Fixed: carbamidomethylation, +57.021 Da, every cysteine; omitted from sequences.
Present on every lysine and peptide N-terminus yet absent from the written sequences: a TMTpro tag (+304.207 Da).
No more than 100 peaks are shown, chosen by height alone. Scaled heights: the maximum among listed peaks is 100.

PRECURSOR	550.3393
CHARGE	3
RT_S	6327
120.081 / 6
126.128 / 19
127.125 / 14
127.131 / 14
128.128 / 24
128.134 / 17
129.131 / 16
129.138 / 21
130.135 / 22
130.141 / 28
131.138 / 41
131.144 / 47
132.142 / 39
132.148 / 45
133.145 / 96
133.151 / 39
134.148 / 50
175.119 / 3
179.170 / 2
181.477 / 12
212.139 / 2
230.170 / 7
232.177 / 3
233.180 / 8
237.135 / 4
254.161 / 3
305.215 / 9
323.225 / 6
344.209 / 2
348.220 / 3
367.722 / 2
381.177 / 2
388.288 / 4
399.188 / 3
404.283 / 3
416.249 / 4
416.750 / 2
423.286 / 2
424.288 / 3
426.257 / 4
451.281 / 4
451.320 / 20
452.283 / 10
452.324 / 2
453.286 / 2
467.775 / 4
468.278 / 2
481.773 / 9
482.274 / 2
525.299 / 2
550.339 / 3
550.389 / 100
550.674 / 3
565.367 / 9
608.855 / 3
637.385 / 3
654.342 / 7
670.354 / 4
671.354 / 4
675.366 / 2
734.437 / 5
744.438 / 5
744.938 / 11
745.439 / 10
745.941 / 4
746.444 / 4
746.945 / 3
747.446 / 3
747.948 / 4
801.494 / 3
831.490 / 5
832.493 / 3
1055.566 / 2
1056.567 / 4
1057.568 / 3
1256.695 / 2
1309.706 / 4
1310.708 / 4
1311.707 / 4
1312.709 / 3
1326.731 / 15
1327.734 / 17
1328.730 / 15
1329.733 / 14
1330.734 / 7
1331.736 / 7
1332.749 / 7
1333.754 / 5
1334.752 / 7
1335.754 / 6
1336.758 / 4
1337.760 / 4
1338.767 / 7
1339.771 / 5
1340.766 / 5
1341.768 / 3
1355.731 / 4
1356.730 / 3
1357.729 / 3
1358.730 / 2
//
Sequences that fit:
1. FLPRPPGEK: confident
Formula: C65[13C]14H127N15[15N]4O18
Monoisotopic mass: 1647.9958 Da
Precursor error: +0.2 ppm
Backbone bonds with an ion: 6 of 8
Precursor neutral mass: 1647.996 Da
Order not fixed by the main ion series: P3-R4, G7-E8
Annotated peaks: [(133.15, "tag reporter"), (134.15, "tag reporter"), (131.14, "tag reporter"), (132.15, "tag reporter"), (131.14, "tag reporter"), (132.14, "tag reporter"), (133.15, "tag reporter"), (130.14, "tag reporter"), (128.13, "tag reporter"), (130.14, "tag reporter"), (129.14, "tag reporter"), (451.32, "y1"), (126.13, "tag reporter"), (128.13, "tag reporter"), (129.13, "tag reporter"), (127.13, "tag reporter"), (127.13, "tag reporter"), (452.28, "b1"), (305.22, "whole tag"), (565.37, "b2"), (120.08, "Imm-F"), (831.49, "y5"), (734.44, "y4"), (416.25, "y5^2"), (550.67, "precursor^3+i"), (801.49, "b4-NH3"), (637.39, "y3"), (550.34, "precursor^3"), (424.29, "a1"), (832.49, "y5+i"), (452.32, "y1+i"), (416.75, "y5^2+i"), (367.72, "y4^2"), (453.29, "b1+i"), (381.18, "internal PPGE")]

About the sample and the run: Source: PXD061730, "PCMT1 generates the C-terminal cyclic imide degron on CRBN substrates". Species listed for the study: Homo sapiens and Mus musculus. Experimental condition: run type: fraction series; material: hippocampus; tmt channels: wild type and Crbn knockout mice (4 each); fraction: 7. Proteolysis: trypsin. Acquisition: HCD on Orbitrap Eclipse.